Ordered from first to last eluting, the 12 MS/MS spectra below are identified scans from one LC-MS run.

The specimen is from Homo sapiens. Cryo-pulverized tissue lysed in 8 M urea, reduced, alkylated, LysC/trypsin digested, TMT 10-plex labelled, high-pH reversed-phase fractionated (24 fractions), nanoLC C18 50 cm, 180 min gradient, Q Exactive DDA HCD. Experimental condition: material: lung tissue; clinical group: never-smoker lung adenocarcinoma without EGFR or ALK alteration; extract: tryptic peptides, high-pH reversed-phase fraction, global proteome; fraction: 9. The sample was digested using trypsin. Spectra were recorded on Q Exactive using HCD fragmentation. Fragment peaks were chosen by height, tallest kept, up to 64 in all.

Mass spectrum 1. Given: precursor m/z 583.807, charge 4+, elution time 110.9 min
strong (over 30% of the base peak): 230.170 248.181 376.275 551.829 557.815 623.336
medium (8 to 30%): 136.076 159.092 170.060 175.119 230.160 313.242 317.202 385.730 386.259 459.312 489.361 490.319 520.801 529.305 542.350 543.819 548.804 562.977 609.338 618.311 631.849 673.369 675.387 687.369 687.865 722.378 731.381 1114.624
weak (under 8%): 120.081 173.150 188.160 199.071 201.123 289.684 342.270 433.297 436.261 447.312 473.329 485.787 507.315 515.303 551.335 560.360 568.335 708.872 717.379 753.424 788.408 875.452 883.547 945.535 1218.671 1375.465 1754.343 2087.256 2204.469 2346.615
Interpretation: [TMT6plex]-GRPMVISSGMQSM[Oxidation]DTMK[TMT6plex] with an M+2 precursor [probable]
What each peak is: 230.170 = intact tag | 376.275 = y1 | 385.730 = b5++ | 485.787 = b7++ | 507.315 = y2 | 529.305 = b8++ | 548.804 = b9-H2O++ | 557.815 = b9++ | 623.336 = b10++ | 687.369 = b11++ | 687.865 = b11++ iso1 | 753.424 = b5-NH3 | 1114.624 = b9

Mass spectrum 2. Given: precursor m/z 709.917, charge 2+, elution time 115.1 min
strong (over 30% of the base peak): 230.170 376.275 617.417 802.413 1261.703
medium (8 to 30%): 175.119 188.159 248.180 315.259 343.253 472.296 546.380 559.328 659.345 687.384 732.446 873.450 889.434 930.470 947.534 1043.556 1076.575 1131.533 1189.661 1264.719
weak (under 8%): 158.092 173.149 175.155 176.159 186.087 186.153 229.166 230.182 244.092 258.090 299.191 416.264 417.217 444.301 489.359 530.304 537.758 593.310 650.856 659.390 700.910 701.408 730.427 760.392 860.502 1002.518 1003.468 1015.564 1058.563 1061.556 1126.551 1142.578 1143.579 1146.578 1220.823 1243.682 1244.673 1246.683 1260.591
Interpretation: [TMT6plex]-IESQDAGIK[TMT6plex] [confident]
What each peak is: 230.170 = intact tag | 244.092 = int(QD) | 315.259 = a1 | 343.253 = b1 | 376.275 = y1 | 444.301 = a2 | 472.296 = b2 | 489.359 = y2 | 546.380 = y3 | 559.328 = b3 | 617.417 = y4 | 659.390 = a4 | 687.384 = b4 | 700.910 = p-H2O++ | 701.408 = p-NH3++ | 732.446 = y5 | 802.413 = b5 | 860.502 = y6 | 873.450 = b6 | 930.470 = b7 | 947.534 = y7 | 1015.564 = a8 | 1043.556 = b8 | 1058.563 = y8-H2O | 1076.575 = y8

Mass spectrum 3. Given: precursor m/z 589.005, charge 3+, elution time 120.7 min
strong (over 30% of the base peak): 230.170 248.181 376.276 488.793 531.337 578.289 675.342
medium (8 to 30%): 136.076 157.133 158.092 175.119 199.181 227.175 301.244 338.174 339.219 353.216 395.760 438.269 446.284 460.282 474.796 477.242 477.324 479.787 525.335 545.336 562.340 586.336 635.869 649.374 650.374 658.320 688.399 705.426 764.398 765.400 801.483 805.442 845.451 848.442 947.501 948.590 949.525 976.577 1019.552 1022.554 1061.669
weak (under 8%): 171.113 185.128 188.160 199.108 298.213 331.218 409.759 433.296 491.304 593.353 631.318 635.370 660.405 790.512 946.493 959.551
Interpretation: [TMT6plex]-RVGYLTGLPTTNSR with an M+1 precursor [confident]
What each peak is: 136.076 = imm Y | 158.092 = y1-NH3 | 171.113 = int(GL) | 175.119 = y1 | 199.108 = int(PT) | 230.170 = intact tag | 338.174 = y6++ | 353.216 = b4++ | 409.759 = b5++ | 460.282 = b6++ | 477.242 = y4 | 479.787 = b7-H2O++ | 488.793 = b7++ | 525.335 = b3-NH3 | 545.336 = b8++ | 578.289 = y5 | 635.869 = b10-NH3++ | 658.320 = y6-NH3 | 675.342 = y6 | 688.399 = b4-NH3 | 705.426 = b4 | 801.483 = b5-NH3 | 845.451 = y8 | 946.493 = y9 | 947.501 = y9 iso1 | 959.551 = b7-NH3 | 976.577 = b7

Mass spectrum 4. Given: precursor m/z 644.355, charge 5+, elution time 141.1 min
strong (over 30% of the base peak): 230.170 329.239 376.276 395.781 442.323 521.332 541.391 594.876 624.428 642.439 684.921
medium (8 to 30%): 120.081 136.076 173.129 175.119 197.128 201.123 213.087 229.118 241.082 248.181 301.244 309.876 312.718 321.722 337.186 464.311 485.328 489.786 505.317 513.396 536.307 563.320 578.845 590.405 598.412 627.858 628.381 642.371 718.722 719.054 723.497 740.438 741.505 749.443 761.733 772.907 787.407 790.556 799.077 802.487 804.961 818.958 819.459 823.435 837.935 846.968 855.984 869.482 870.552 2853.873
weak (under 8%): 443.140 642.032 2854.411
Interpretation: [TMT6plex]-VLVTVEEDDTIM[Oxidation]EELVDNHGK[TMT6plex]K[TMT6plex] with an M+1 precursor [probable]
What each peak is: 173.129 = int(VT-CO) | 201.123 = int(VT) | 229.118 = int(VE) | 230.170 = intact tag | 301.244 = a1 | 309.876 = y4+++ | 329.239 = b1 | 376.276 = y1 | 395.781 = y3++ | 442.323 = b2 | 464.311 = y4++ | 513.396 = a3 | 521.332 = y5++ | 541.391 = b3 | 578.845 = y6++ | 624.428 = b4-H2O | 628.381 = y7++ | 642.439 = b4 | 684.921 = y8++ | 723.497 = b5-H2O | 740.438 = y9-H2O++ | 741.505 = b5 | 749.443 = y9++ | 790.556 = y3 | 804.961 = y10-H2O++ | 870.552 = b6

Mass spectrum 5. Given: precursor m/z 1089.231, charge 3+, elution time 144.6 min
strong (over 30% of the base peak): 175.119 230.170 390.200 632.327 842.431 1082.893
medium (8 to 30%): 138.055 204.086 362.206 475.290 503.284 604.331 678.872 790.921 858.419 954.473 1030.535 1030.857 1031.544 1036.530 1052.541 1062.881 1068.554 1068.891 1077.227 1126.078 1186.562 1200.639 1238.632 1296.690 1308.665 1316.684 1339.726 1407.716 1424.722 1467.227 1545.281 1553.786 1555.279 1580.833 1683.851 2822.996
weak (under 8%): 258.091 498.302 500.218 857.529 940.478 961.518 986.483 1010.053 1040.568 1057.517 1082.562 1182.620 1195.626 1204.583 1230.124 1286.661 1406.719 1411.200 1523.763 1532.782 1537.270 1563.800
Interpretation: [TMT6plex]-C[Carbamidomethyl]LEPEGAAELRLDSHPC[Carbamidomethyl]LEVTAAALRR with an M+2 precursor [probable]
What each peak is: 175.119 = y1 | 230.170 = intact tag | 258.091 = int(PC[Carbamidomethyl]) | 362.206 = a1 | 390.200 = b1 | 475.290 = a2 | 498.302 = int(LRLD) | 500.218 = int(PC[Carbamidomethyl]LE) | 503.284 = b2 | 604.331 = a3 | 632.327 = b3 | 678.872 = y12++ | 790.921 = y14++ | 842.431 = b13++ | 857.529 = y8 | 858.419 = b5 | 954.473 = b15++ | 986.483 = b7 | 1057.517 = b8 | 1082.562 = p-H2O+++ | 1082.893 = p-NH3+++ | 1186.562 = b9 | 1316.684 = y24++ | 1339.726 = y12-NH3 | 1467.227 = b25++ | 1545.281 = b26++ | 1563.800 = y14-NH3 | 1580.833 = y14 | 1683.851 = b13

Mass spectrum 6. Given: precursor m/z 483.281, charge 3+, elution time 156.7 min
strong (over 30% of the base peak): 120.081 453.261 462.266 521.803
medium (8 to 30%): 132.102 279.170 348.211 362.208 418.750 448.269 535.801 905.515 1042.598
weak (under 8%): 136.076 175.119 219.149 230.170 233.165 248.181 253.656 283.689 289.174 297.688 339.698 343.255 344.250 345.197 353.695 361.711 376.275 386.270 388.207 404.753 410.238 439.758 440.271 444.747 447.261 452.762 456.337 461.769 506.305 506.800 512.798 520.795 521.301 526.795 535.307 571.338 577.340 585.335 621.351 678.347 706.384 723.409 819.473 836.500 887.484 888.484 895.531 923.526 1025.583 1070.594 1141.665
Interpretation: [TMT6plex]-RHAELSFVFL [confident]
What each peak is: 120.081 = imm F | 132.102 = y1 | 230.170 = intact tag | 253.656 = b2-NH3++ | 279.170 = y2 | 289.174 = b3-NH3++ | 297.688 = b3++ | 353.695 = b4-NH3++ | 362.208 = b4++ | 386.270 = b1 | 410.238 = b5-NH3++ | 418.750 = b5++ | 447.261 = int(LSFV) | 453.261 = b6-H2O++ | 462.266 = b6++ | 506.305 = b2-NH3 | 526.795 = b7-H2O++ | 535.801 = b7++ | 577.340 = b3-NH3 | 585.335 = b8++ | 706.384 = b4-NH3 | 723.409 = b4 | 819.473 = b5-NH3 | 836.500 = b5 | 895.531 = a6 | 905.515 = b6-H2O | 923.526 = b6 | 1042.598 = a7 | 1070.594 = b7

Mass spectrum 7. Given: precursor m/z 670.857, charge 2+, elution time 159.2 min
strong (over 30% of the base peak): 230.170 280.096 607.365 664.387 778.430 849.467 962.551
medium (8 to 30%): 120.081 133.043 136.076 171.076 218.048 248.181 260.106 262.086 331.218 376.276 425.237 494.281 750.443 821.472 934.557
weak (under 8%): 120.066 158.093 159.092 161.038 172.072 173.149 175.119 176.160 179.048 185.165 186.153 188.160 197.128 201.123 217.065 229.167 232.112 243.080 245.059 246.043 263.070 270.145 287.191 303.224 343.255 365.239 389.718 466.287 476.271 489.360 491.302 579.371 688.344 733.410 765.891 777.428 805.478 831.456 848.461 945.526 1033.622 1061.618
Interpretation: [TMT6plex]-TYLGNALVC[Carbamidomethyl]T [confident]
What each peak is: 120.066 = y1 | 133.043 = imm C(cam) | 136.076 = imm Y | 172.072 = int(GN) | 230.170 = intact tag | 232.112 = int(VC[Carbamidomethyl]-CO) | 260.106 = int(VC[Carbamidomethyl]) | 262.086 = y2-H2O | 280.096 = y2 | 303.224 = a1 | 331.218 = b1 | 466.287 = a2 | 476.271 = b2-H2O | 494.281 = b2 | 579.371 = a3 | 607.365 = b3 | 664.387 = b4 | 778.430 = b5 | 821.472 = a6 | 831.456 = b6-H2O | 849.467 = b6 | 934.557 = a7 | 945.526 = b7-NH3 | 962.551 = b7 | 1033.622 = a8 | 1061.618 = b8

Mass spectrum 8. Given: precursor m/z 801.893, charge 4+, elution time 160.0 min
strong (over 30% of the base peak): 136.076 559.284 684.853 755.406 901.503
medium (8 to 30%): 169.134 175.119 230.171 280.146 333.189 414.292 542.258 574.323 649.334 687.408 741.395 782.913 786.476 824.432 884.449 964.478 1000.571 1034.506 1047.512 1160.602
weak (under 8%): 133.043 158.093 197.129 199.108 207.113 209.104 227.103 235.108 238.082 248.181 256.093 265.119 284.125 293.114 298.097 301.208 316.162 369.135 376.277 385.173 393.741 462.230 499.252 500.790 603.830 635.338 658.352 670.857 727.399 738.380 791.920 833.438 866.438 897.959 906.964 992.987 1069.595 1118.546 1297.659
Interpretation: [TMT6plex]-AIC[Carbamidomethyl]IVDVC[Carbamidomethyl]HALTTEDGTAYEPVPEGTR with an M+1 precursor [confident]
What each peak is: 133.043 = imm C(cam) | 136.076 = imm Y | 158.093 = y1-NH3 | 169.134 = int(PV-CO) | 175.119 = y1 | 197.129 = int(PV) | 199.108 = int(EP-CO) | 207.113 = int(AY-CO) | 209.104 = int(HA) | 227.103 = int(EP) | 230.171 = intact tag | 235.108 = int(AY) | 265.119 = int(YE-CO) | 280.146 = y5++ | 284.125 = int(PEG) | 293.114 = int(YE) | 298.097 = int(C[Carbamidomethyl]H) | 301.208 = b1 | 316.162 = y3-NH3 | 333.189 = y3 | 369.135 = int(C[Carbamidomethyl]HA) | 385.173 = int(PEGT) | 414.292 = b2 | 462.230 = y4 | 542.258 = y5-NH3 | 559.284 = y5 | 574.323 = b3 | 649.334 = b9++ | 658.352 = y6 | 684.853 = b10++ | 687.408 = b4 | 738.380 = y7-NH3 | 741.395 = b11++ | 755.406 = y7 | 782.913 = b12-H2O++ | 786.476 = b5 | 791.920 = b12++ | 833.438 = b13-H2O++ | 866.438 = y8-H2O | 884.449 = y8 | 897.959 = b14-H2O++ | 901.503 = b6 | 906.964 = b14++ | 964.478 = b15++ | 992.987 = b16++ | 1000.571 = b7 | 1034.506 = b17-H2O++ | 1047.512 = y9 | 1118.546 = y10 | 1160.602 = b8 | 1297.659 = b9

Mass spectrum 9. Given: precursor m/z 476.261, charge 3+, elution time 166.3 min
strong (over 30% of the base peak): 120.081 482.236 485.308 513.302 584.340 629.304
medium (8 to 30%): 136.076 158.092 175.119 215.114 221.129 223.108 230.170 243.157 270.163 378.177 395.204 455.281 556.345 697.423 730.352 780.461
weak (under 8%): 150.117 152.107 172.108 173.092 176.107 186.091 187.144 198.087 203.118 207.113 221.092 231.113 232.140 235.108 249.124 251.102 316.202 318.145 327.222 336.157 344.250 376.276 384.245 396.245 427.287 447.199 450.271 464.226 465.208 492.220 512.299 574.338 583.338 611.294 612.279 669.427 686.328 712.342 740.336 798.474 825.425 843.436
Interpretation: [TMT6plex]-PWALTFSYGR [confident]
What each peak is: 120.081 = imm F | 136.076 = imm Y | 158.092 = y1-NH3 | 175.119 = y1 | 207.113 = int(FS-CO) | 215.114 = y2-NH3 | 221.092 = int(YG) | 221.129 = int(TF-CO) | 223.108 = int(SY-CO) | 230.170 = intact tag | 231.113 = int(TF-H2O) | 232.140 = y2 | 235.108 = int(FS) | 249.124 = int(TF) | 251.102 = int(SY) | 318.145 = int(TFS-H2O) | 327.222 = b1 | 336.157 = int(TFS) | 378.177 = y3-NH3 | 395.204 = y3 | 464.226 = y4-H2O | 465.208 = y4-NH3 | 482.236 = y4 | 485.308 = a2 | 513.302 = b2 | 556.345 = a3 | 584.340 = b3 | 611.294 = y5-H2O | 612.279 = y5-NH3 | 629.304 = y5 | 669.427 = a4 | 697.423 = b4 | 712.342 = y6-H2O | 730.352 = y6 | 780.461 = b5-H2O | 798.474 = b5 | 825.425 = y7-H2O | 843.436 = y7

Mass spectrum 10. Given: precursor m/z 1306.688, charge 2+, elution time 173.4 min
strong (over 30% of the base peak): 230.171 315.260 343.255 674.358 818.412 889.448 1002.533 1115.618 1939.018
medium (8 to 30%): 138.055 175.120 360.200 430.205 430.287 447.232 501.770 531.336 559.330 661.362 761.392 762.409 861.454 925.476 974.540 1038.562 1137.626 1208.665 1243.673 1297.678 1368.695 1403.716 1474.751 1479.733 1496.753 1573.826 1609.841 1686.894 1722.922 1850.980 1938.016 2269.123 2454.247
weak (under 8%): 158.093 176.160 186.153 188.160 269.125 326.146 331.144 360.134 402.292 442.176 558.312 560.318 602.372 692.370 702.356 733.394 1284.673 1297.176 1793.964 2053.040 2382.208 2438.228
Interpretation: [TMT6plex]-LSEDSGALIQC[Carbamidomethyl]AVLYTTISGQR with an M+1 precursor [confident]
What each peak is: 158.093 = y1-NH3 | 175.120 = y1 | 230.171 = intact tag | 315.260 = a1 | 331.144 = int(C[Carbamidomethyl]AV) | 343.255 = b1 | 360.134 = int(QC[Carbamidomethyl]A) | 360.200 = y3 | 402.292 = a2 | 430.205 = y4-NH3 | 430.287 = b2 | 447.232 = y4 | 531.336 = a3 | 559.330 = b3 | 560.318 = y5 | 661.362 = y6 | 674.358 = b4 | 733.394 = a5 | 761.392 = b5 | 762.409 = y7 | 818.412 = b6 | 861.454 = a7 | 889.448 = b7 | 925.476 = y8 | 974.540 = a8 | 1002.533 = b8 | 1038.562 = y9 | 1115.618 = b9 | 1137.626 = y10 | 1208.665 = y11 | 1243.673 = b10 | 1297.176 = p-H2O++ | 1297.678 = p-NH3++ | 1368.695 = y12 | 1403.716 = b11 | 1474.751 = b12 | 1479.733 = y13-NH3 | 1496.753 = y13 | 1573.826 = b13 | 1609.841 = y14 | 1686.894 = b14 | 1722.922 = y15 | 1793.964 = y16 | 1850.980 = y17 | 1938.016 = y18 | 1939.018 = y18 iso1 | 2053.040 = y19 | 2269.123 = y21

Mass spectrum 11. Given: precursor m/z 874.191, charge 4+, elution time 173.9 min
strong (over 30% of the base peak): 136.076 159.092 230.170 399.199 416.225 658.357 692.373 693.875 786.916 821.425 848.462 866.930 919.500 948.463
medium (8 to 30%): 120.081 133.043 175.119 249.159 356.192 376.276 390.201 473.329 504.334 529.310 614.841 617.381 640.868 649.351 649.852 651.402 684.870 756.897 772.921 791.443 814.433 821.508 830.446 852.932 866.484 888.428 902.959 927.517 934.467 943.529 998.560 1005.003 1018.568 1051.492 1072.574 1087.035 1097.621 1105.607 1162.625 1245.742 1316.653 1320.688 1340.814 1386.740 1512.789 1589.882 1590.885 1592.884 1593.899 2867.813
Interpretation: [TMT6plex]-SLREALEAESAWC[Carbamidomethyl]YLYGTGSVAGVYLPGSR with an M+2 precursor [confident]
What each peak is: 133.043 = imm C(cam) | 136.076 = imm Y | 159.092 = imm W | 175.119 = y1 | 230.170 = intact tag | 399.199 = y4-NH3 | 416.225 = y4 | 529.310 = y5 | 614.841 = b9++ | 649.351 = b10-H2O++ | 649.852 = b10-H2O++ iso1 | 658.357 = b10++ | 684.870 = b11-H2O++ | 692.373 = y6 | 693.875 = b11++ | 786.916 = b12++ | 791.443 = y7 | 830.446 = y8-H2O | 848.462 = y8 | 866.930 = b13++ | 919.500 = y9 | 948.463 = b14++ | 1005.003 = b15++ | 1018.568 = y10 | 1105.607 = y11 | 1162.625 = y12 | 1320.688 = y14 | 1386.740 = b11

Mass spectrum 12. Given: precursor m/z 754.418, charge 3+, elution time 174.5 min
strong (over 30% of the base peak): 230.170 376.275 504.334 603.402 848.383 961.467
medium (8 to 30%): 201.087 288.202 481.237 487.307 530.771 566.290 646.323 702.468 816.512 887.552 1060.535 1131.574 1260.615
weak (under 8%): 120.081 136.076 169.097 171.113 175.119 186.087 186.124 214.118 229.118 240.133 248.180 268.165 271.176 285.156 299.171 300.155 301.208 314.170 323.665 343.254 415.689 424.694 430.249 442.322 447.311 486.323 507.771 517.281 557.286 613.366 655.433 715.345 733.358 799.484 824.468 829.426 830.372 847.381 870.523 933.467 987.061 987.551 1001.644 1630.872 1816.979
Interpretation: [TMT6plex]-AESESDLVAEIANVVQK[TMT6plex] with an M+1 precursor [confident]
What each peak is: 171.113 = int(VA) | 186.087 = int(AN) | 186.124 = int(NV-CO) | 201.087 = int(AE) | 214.118 = int(NV) | 229.118 = int(DL) | 230.170 = intact tag | 285.156 = int(ANV) | 299.171 = int(IAN) | 300.155 = int(VAE) | 301.208 = b1 | 314.170 = int(AEI) | 376.275 = y1 | 430.249 = b2 | 486.323 = y2-H2O | 487.307 = y2-NH3 | 504.334 = y2 | 517.281 = b3 | 603.402 = y3 | 646.323 = b4 | 702.468 = y4 | 715.345 = b5-H2O | 733.358 = b5 | 799.484 = y5-NH3 | 816.512 = y5 | 830.372 = b6-H2O | 848.383 = b6 | 870.523 = y6-NH3 | 887.552 = y6 | 933.467 = a7 | 961.467 = b7 | 1060.535 = b8 | 1131.574 = b9 | 1260.615 = b10